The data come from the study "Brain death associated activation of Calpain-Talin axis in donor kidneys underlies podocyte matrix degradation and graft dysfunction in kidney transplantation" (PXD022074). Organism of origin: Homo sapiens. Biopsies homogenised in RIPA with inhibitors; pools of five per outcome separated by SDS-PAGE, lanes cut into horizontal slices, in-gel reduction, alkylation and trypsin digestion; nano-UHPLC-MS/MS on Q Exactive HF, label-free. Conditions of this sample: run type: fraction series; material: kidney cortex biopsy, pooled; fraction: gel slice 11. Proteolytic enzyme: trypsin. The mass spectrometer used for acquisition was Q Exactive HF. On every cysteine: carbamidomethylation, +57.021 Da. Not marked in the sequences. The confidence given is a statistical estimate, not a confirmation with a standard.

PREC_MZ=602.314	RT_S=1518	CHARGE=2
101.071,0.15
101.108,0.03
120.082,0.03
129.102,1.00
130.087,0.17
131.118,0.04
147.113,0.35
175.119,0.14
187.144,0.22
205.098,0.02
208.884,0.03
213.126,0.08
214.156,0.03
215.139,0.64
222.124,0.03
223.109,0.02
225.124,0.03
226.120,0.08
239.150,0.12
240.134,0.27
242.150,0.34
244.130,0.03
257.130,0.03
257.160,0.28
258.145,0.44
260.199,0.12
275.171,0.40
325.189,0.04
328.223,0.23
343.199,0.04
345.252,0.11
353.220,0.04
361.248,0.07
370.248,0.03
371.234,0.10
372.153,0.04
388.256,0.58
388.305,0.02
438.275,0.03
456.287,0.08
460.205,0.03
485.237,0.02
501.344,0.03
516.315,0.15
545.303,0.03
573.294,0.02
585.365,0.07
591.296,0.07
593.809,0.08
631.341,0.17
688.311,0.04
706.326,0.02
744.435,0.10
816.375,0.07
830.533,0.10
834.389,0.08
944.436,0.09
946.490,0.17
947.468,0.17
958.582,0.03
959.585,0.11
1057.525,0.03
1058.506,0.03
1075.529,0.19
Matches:
1. KQEEETAQLK (99%)
Modified residues: none
Elemental formula: C50H86N14O20
Share of listed intensity explained: 46%
Bonds covered: 5 of 9
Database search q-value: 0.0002
Species: Homo sapiens
Observed mass: 1202.613 Da
Fragment assignments: 101.071 [imm(Q)], 101.108 [a(1)], 129.102 [y(1)-H2O], 130.087 [y(1)-NH3], 147.113 [y(1)], 239.150 [b(2)-H2O], 240.134 [b(2)-NH3], 257.160 [b(2)], 260.199 [y(2)], 370.248 [y(3)-H2O], 371.234 [y(3)-NH3], 388.256 [y(3)], 593.809 [precursor-NH3++], 816.375 [b(7)], 944.436 [b(8)], 947.468 [y(8)], 1057.525 [b(9)], 1058.506 [y(9)-NH3], 1075.529 [y(9)]